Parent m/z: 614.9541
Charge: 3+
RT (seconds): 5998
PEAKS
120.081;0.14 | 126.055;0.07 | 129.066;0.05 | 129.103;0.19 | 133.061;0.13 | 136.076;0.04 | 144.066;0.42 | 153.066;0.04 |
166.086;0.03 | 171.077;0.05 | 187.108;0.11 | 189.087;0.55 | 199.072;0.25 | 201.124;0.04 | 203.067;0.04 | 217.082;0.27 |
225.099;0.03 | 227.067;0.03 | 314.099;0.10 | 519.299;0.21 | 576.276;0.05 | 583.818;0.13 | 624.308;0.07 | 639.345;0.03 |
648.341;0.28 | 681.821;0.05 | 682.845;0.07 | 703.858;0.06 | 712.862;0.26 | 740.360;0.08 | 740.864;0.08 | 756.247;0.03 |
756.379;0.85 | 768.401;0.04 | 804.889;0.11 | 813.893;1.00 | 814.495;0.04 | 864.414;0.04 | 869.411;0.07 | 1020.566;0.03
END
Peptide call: DTDSEEEIREAFRVF
Probability: 99%
Formula: C79H119N21O30 | Mass error: -1.5 ppm | Share of listed intensity explained: 71% | Cleavages seen: 9 of 14 | Protein's organism: Trichoplusia ni | Residues whose order the peaks leave open: I8-R9, E10-V14
Fragment assignments:
immonium F 120.08
y(1) 166.09
a(2) 189.09
b(2)-H2O 199.07
internal DS 203.07
b(2) 217.08
b(3)-H2O 314.10
y(8)^2+ 519.30
y(9)^2+ 583.82
y(10)^2+ 648.34
y(11)-H2O^2+ 703.86
y(11)^2+ 712.86
y(12)^2+ 756.38
y(6) 768.40
y(13)-H2O^2+ 804.89
y(13)^2+ 813.89
y(14)^2+ 864.41
y(8)-NH3 1020.57

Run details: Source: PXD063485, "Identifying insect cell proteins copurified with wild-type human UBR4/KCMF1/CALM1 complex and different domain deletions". Sample origin: Trichoplusia ni. Conditions of this sample: strain: High Five cells; material: purified recombinant human UBR4/KCMF1/CALM1 complex with copurified insect proteins; extract: HisTrap affinity and size-exclusion purification. The sample was digested using Asp-N. MS2 spectra: HCD, acquired on Orbitrap Exploris 480.